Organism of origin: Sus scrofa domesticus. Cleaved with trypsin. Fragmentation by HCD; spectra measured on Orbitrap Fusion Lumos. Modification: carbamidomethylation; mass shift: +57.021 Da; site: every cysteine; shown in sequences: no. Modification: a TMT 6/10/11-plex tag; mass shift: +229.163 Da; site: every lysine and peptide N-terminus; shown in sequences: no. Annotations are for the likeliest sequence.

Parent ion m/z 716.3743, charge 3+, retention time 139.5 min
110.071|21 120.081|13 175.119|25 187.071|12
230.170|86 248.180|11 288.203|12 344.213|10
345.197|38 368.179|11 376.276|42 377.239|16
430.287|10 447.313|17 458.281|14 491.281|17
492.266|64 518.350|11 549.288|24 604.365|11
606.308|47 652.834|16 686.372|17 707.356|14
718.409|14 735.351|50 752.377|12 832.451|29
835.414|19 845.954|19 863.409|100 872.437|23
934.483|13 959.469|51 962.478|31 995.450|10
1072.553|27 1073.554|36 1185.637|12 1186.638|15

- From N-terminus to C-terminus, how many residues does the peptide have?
  The peptide is 17 residues long.

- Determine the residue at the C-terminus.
  Arginine, i.e. R.

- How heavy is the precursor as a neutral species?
  2146.101 Da, where the mass equals 3 times (m/z − 1.00728).

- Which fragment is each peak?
  m/z 863.409: b6
m/z 230.170: intact tag
m/z 492.266: b2
m/z 959.469: y8
m/z 735.351: b5
m/z 606.308: b4
m/z 962.478: b7
m/z 1072.553: y9
m/z 175.119: y1
m/z 549.288: b3
m/z 872.437: y7
m/z 110.071: imm H
m/z 835.414: a6
m/z 686.372: y5
m/z 377.239: b1
m/z 1186.638: y10 M+1
m/z 707.356: a5
m/z 120.081: imm F
m/z 934.483: a7
m/z 288.203: y2
m/z 1185.637: y10
m/z 187.071: internal GE

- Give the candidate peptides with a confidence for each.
  FDGGEQVLLSGEFNHLR [near certain]

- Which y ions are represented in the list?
  y1, y2, y5, y7, y8, y9 and y10.

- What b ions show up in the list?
  b1, b2, b3, b4, b5, b6 and b7.